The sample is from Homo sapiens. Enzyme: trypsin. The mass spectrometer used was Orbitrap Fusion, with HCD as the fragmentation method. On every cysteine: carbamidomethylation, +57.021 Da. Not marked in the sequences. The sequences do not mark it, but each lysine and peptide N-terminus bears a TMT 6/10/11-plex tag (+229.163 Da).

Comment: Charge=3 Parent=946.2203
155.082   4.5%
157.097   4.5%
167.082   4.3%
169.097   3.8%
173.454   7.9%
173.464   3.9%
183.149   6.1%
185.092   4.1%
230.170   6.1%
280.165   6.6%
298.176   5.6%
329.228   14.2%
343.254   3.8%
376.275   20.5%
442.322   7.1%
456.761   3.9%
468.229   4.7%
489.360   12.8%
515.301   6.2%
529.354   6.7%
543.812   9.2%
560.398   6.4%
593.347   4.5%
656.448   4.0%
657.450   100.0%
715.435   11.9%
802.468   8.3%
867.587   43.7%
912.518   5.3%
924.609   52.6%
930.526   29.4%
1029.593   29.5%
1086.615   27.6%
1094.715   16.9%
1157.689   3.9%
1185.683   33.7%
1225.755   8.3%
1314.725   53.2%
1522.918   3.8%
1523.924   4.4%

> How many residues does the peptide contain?
The peptide has 23 residues.

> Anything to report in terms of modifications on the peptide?
No, none.

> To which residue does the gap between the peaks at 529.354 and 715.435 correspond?
A residue mass of 186.079, that of tryptophan (W), matches the observed gap of 186.081.

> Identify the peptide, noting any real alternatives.
1. IVSWSQVGVEPSIMGIGPIPAIK, probability 0.99

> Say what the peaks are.
657.450  y4
1314.725  b10
924.609  y7
867.587  y6
1185.683  b9
1029.593  b7
930.526  b6
1086.615  b8
376.275  y1
1094.715  y9
329.228  y4++
489.360  y2
715.435  b4
802.468  b5
1225.755  y10
442.322  b2
529.354  b3
280.165  PSI-H2O internal
560.398  y3
230.170  tag ion
298.176  PSI internal
912.518  b6-H2O
157.097  VG internal
155.082  GP internal
1523.924  y13 13C
167.082  PS-H2O internal
185.092  PS internal
1157.689  a9
1522.918  y13
169.097  PA internal
343.254  b1

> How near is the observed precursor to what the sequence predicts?
Expected m/z 946.2185; deviation +1.9 ppm.